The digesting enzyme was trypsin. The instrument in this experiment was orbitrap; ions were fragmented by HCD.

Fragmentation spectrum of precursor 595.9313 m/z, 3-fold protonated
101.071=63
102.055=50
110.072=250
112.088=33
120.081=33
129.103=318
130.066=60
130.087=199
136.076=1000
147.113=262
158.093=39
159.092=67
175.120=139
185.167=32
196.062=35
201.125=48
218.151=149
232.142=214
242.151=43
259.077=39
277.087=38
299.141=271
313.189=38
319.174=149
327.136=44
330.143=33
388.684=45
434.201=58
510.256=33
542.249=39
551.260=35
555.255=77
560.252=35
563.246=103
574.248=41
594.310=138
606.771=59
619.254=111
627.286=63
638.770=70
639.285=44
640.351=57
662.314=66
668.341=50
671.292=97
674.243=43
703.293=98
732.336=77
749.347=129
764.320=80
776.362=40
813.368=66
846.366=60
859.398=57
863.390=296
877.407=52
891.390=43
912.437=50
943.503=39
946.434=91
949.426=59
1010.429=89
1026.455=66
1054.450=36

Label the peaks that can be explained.
147.113 is y1 +K; 218.151 is y2 +A; 510.256 is y4 +EY; 776.362 is y6 +HE; 388.684 is y6++; 891.390 is y7 +D; 1054.450 is y8 +Y; 619.254 is b5; 732.336 is b6 +I; 1010.429 is b8 +YD; 574.248 is b9++ +H; 638.770 is b10++ +E; 703.293 is b11++ +E; 129.103 is y1-H2O; 130.087 is y1-NH3; 201.125 is y2-NH3; 555.255 is b5-CH4SO; 668.341 is b6-CH4SO; 946.434 is b8-CH4SO; 259.077 is int(M(+15.99)E-H2O); 277.087 is int(M(+15.99)E); 102.055 is E immonium; 110.072 is H immonium; 112.088 is R-NH3 immonium; 136.076 is Y immonium

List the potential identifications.
- RM(+15.99)EEGIYDHEEYAK | 0.99